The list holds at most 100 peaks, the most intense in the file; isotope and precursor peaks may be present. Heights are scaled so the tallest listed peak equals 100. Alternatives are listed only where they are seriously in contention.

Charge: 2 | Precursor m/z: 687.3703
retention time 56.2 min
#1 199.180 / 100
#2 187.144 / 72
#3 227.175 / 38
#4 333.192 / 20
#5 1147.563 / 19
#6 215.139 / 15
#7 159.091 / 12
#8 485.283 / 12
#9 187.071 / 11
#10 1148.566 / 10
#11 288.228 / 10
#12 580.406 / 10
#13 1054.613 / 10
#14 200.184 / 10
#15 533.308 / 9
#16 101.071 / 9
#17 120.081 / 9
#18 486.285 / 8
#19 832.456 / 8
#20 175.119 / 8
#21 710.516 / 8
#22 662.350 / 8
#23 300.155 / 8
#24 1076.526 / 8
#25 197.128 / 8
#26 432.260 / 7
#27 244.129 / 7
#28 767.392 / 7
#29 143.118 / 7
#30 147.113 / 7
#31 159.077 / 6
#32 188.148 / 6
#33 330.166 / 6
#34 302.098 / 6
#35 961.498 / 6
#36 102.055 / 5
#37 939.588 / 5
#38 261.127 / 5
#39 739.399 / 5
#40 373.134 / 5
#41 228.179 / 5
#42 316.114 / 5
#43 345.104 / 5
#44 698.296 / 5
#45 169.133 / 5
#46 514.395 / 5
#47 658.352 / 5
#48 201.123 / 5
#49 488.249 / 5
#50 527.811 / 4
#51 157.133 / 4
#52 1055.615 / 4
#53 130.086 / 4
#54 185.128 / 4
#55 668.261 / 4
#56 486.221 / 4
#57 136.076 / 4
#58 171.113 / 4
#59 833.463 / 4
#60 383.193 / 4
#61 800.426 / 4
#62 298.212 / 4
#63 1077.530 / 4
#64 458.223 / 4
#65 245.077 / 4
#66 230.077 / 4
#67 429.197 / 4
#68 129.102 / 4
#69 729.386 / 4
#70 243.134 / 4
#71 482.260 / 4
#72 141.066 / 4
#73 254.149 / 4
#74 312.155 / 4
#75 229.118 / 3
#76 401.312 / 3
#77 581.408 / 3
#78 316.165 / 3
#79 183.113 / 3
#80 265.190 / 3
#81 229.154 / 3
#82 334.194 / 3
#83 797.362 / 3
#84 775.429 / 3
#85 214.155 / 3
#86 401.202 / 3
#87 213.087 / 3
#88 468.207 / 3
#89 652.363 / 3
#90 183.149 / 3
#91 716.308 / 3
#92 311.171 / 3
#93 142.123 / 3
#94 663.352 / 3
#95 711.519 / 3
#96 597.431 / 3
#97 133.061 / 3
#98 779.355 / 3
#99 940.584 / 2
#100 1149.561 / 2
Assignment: LIADEGIETVWK - very high, 99%
PTMs: none | Precursor error: +1.6 ppm | Intensity explained: 46% | Observed mass: 1372.726 Da | Order taken from the database: none
Fragment annotation: [(147.113, "y_1"), (333.192, "y_2"), (432.260, "y_3"), (533.308, "y_4"), (662.350, "y_5"), (775.429, "y_6"), (832.456, "y_7"), (961.498, "y_8"), (1076.526, "y_9"), (1147.563, "y_10"), (227.175, "b_2"), (298.212, "b_3"), (129.102, "y_1-H2O"), (130.086, "y_1-NH3"), (316.165, "y_2-NH3"), (199.180, "a_2"), (300.155, "int. IAD"), (302.098, "int. DEG"), (312.155, "int. ETV-H2O"), (316.114, "int. ADE"), (330.166, "int. ETV"), (373.134, "int. ADEG"), (401.202, "int. GIET"), (429.197, "int. IADE"), (102.055, "immonium E"), (159.091, "immonium W"), (200.184, "a_2 isotope"), (228.179, "b_2 isotope"), (334.194, "y_2 isotope"), (663.352, "y_5 isotope"), (833.463, "y_7 isotope"), (1077.530, "y_9 isotope"), (1148.566, "y_10 isotope"), (1149.561, "y_10 2nd isotope")]

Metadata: Sample organism: Synechococcus elongatus PCC 7942 = FACHB-805. Sample conditions: strain: PCC 7942; material: isolated thylakoid membranes; genotype: wild type; medium: BG11; treatment: growth light (40 µmol photons m-2 s-1); time: 14 days. Digestion: trypsin. Tandem mass spectra were obtained on Q Exactive.